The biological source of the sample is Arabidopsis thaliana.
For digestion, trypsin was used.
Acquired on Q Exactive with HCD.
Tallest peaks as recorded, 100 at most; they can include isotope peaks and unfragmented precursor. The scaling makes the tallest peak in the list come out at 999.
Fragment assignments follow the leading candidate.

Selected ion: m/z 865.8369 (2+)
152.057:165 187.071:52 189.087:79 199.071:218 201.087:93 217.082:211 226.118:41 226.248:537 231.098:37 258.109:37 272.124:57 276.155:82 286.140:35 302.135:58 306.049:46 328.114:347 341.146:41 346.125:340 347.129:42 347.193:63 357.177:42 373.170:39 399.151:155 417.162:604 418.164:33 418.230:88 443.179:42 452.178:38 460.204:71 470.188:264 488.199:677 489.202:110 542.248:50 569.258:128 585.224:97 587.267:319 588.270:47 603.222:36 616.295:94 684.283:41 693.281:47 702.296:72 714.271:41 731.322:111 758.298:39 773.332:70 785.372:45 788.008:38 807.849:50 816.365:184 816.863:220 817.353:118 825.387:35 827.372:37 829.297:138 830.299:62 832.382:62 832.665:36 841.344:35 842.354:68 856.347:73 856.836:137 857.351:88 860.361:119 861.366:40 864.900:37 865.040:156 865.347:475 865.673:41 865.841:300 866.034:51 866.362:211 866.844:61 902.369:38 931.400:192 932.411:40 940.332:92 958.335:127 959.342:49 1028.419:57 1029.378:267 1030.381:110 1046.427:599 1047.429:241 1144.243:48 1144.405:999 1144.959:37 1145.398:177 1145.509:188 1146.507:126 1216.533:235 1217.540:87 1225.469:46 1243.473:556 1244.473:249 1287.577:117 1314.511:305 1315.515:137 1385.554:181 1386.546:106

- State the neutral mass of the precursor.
  In daltons, 1729.659, from (m/z − 1.00728) × 2.

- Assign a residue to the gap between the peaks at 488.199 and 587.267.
  It works out to 99.068, which fits valine (V) (residue mass 99.068).

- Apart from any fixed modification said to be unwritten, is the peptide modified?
  Yes, modified as follows: phosphorylation on S12.

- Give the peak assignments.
  - 276.155: y2+ +EK
- 347.193: y3+ +A
- 418.230: y4+ +A
- 585.224: y5+ +S[Phospho]
- 714.271: y6+ +E
- 829.297: y7+ +D
- 958.335: y8+ +E
- 1029.378: y9+ +A
- 1144.405: y10+ +D
- 1243.473: y11+ +V
- 1314.511: y12+ +A
- 1385.554: y13+ +A
- 693.281: y13++
- 217.082: b2+ +DT
- 346.125: b3+ +E
- 417.162: b4+ +A
- 488.199: b5+ +A
- 587.267: b6+ +V
- 702.296: b7+ +D
- 773.332: b8+ +A
- 902.369: b9+ +E
- 616.295: y6-H3PO4+
- 731.322: y7-H3PO4+
- 860.361: y8-H3PO4+
- 940.332: y8-H2O+
- 931.400: y9-H3PO4+
- 1046.427: y10-H3PO4+
- 1225.469: y11-H2O+
- 1216.533: y12-H3PO4+
- 1287.577: y13-H3PO4+
- 199.071: b2-H2O+
- 328.114: b3-H2O+
- 399.151: b4-H2O+
- 470.188: b5-H2O+
- 569.258: b6-H2O+
- 684.283: b7-H2O+
- 189.087: a2+
- 460.204: a5+
- 856.836: precursor-H2O++
- 865.841: precursor++
- 187.071: int DA
- 201.087: int EA
- 231.098: int TE
- 272.124: int EAA
- 286.140: int AVD
- 302.135: int TEA
- 357.177: int AAVD
- 373.170: int TEAA
- 347.129: b3+ isotope
- 418.164: b4+ isotope
- 489.202: b5+ isotope
- 588.270: b6+ isotope
- 830.299: y7+ isotope
- 861.366: y8-H3PO4+ isotope
- 932.411: y9-H3PO4+ isotope
- 959.342: y8+ isotope
- 1030.381: y9+ isotope
- 1047.429: y10-H3PO4+ isotope
- 1217.540: y12-H3PO4+ isotope
- 1244.473: y11+ isotope
- 1315.515: y12+ isotope
- 1386.546: y13+ isotope

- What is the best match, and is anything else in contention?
  #1 DTEAAVDAEDES[Phospho]AAEK (confident, 99%)

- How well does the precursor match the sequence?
  The error is +1.4 ppm, given a calculated m/z of 865.8357.

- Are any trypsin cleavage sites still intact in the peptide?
  It has none.

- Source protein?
  H/ACA ribonucleoprotein complex subunit 4 (CBF5, Q9LD90), residues 528 to 543 (not unique: other genes encoding it, 2).

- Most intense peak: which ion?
  m/z 1144.405 is y10+: the last 10 residues (DAEDESAAEK), charge 1+.